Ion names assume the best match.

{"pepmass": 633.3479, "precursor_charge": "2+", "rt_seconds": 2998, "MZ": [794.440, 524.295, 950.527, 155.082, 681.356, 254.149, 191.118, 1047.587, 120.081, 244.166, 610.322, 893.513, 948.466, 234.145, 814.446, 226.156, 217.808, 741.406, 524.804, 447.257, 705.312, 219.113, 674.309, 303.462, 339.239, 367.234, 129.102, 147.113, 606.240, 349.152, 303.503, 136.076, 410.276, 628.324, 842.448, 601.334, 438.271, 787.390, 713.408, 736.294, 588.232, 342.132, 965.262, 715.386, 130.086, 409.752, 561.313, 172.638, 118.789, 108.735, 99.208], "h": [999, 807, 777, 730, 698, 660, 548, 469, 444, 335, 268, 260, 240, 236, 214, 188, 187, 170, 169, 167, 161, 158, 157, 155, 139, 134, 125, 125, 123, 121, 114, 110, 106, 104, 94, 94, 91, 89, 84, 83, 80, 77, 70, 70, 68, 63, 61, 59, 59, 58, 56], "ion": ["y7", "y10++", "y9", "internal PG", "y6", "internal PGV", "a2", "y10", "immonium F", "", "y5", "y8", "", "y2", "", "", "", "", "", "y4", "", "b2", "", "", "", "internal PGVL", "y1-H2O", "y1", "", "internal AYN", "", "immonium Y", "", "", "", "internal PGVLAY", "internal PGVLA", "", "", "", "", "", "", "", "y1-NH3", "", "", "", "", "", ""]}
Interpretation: AFPGVLAYNVSK (very strong, 99%)
Theoretical neutral mass: 1264.6816 Da | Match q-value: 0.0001 | Source protein: LD44221p (CG11005, Q8SX57) | Residues: 148-159 | Neutral mass: 1264.681 Da

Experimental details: In terms of species, the sample is from Drosophila melanogaster. Sample conditions: material: cultured cells; medium: Schneider's Drosophila medium; time: 48 h. The peptides result from digestion with trypsin. Acquisition: HCD on Q Exactive HF.